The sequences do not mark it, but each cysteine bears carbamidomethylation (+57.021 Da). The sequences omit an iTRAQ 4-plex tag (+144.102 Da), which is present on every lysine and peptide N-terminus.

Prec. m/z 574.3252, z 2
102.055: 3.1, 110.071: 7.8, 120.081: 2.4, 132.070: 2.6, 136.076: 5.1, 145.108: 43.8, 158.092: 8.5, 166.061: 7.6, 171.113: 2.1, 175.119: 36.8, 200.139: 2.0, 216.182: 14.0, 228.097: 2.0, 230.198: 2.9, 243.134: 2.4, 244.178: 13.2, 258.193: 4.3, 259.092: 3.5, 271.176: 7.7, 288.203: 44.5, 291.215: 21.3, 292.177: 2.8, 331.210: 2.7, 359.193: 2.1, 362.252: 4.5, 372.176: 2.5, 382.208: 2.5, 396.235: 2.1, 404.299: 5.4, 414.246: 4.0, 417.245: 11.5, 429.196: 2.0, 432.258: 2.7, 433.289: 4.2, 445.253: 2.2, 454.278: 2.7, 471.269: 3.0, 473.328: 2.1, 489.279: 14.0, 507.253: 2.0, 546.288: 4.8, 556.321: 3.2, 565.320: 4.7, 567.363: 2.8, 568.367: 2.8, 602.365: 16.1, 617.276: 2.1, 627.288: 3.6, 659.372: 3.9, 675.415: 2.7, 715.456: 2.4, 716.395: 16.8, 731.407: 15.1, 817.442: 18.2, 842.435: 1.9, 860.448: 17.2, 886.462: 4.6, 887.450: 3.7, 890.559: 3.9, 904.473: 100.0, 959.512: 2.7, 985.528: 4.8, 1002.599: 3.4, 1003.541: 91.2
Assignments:
* 175.119 = y1 +R
* 288.203 = y2 +L
* 417.245 = y3 +E
* 546.288 = y4 +E
* 659.372 = y5 +L
* 716.395 = y6 +G
* 817.442 = y7 +T
* 904.473 = y8 +S
* 244.178 = b1 +V
* 331.210 = b2 +S
* 432.258 = b3 +T
* 489.279 = b4 +G
* 602.365 = b5 +L
* 731.407 = b6 +E
* 860.448 = b7 +E
* 158.092 = y1-NH3
* 271.176 = y2-NH3
* 886.462 = y8-H2O
* 887.450 = y8-NH3
* 414.246 = b3-H2O
* 471.269 = b4-H2O
* 842.435 = b7-H2O
* 216.182 = a1
* 565.320 = prec-H2O++
* 171.113 = int(GL)
* 243.134 = int(LE)
* 259.092 = int(EE)
* 359.193 = int(STGL)
* 372.176 = int(LEE)
* 429.196 = int(GLEE)
* 102.055 = immonium E
* 145.108 = cleaved tag
Interpretation: VSTGLEELR - 99%
Chemical formula: C46[13C]3H86N13[15N]O17
Matched intensity: 67%
Backbone bonds with an ion: 8 of 8
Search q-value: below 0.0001
Protein match: Testis-specific serine kinase substrate (Tsks, O54887)
Residues: 316-324
Protein's organism: Mus musculus

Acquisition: The sample comes from Mus musculus. Sample details: material: sperm; itraq mix: Cmtm4 knockout and wild type. The protease here was trypsin. For these measurements the instrument was Q Exactive.